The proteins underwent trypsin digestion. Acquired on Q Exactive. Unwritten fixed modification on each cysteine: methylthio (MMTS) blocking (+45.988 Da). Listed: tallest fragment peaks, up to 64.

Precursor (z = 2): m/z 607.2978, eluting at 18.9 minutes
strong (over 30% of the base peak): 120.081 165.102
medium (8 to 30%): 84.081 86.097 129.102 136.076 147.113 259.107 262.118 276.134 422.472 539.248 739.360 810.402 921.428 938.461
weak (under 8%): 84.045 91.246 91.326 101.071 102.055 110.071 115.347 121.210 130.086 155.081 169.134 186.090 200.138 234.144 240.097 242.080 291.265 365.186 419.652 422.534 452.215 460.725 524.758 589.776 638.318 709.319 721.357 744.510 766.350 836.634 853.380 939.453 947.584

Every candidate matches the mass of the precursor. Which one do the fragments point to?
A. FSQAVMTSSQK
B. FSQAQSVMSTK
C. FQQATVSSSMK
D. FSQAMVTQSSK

C
A count of matched b and y ions gives 1 for A, 1 for B, 9 for C and 2 for D.

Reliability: high, 99%
Identified fragments: 147.113 [y1+]; 365.186 [y3+]; 452.215 [y4+]; 539.248 [y5+]; 638.318 [y6+]; 739.360 [y7+]; 810.402 [y8+]; 938.461 [y9+]; 276.134 [b2+]; 129.102 [y1-H2O+]; 130.086 [y1-NH3+]; 721.357 [y7-H2O+]; 921.428 [y9-NH3+]; 460.725 [y9-H2O++]; 524.758 [y10-H2O++]; 259.107 [b2-NH3+]; 84.045 [imm(Q-NH3)]; 84.081 [imm(K-NH3)]; 101.071 [imm(Q)]; 120.081 [imm(F)]